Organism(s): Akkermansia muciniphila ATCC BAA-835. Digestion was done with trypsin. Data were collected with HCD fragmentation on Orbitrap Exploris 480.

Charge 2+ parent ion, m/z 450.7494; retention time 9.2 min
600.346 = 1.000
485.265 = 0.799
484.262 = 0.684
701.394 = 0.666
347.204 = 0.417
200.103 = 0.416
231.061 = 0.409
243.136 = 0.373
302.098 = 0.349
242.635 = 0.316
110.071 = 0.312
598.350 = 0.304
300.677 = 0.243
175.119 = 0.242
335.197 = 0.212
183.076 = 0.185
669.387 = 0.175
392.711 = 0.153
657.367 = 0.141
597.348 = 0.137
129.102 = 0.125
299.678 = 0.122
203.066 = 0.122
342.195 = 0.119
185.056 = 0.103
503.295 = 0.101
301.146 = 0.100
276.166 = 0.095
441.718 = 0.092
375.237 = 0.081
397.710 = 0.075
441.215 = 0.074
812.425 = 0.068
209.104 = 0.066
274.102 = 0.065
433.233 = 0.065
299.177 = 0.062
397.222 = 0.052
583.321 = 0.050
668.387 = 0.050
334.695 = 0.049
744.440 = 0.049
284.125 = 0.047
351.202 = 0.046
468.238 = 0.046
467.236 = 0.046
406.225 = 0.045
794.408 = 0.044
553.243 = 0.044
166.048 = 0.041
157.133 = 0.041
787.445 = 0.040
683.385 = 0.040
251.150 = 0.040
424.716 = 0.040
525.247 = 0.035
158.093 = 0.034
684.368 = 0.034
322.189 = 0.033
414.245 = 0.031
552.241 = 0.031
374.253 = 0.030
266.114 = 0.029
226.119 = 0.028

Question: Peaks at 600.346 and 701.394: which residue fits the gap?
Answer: Observed 101.048, residue mass 101.048, matched to threonine (T).

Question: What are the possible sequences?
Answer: AQTPQSIR (very strong)

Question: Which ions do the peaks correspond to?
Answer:
- y(1)-NH3, 158.093
- y(1), 175.119
- b(2)-NH3, 183.076
- b(2), 200.103
- b(3)-NH3, 284.125
- y(5) 2+, 300.677
- y(6)-H2O 2+, 342.195
- y(6) 2+, 351.202
- y(3), 375.237
- y(7)-H2O 2+, 406.225
- y(4), 503.295
- y(5)-NH3, 583.321
- y(5), 600.346
- y(6)-H2O, 683.385
- y(6)-NH3, 684.368
- y(6), 701.394
- y(7)-NH3, 812.425

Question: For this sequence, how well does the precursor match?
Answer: The mass error is +2.0 ppm, as the calculated m/z is 450.7485.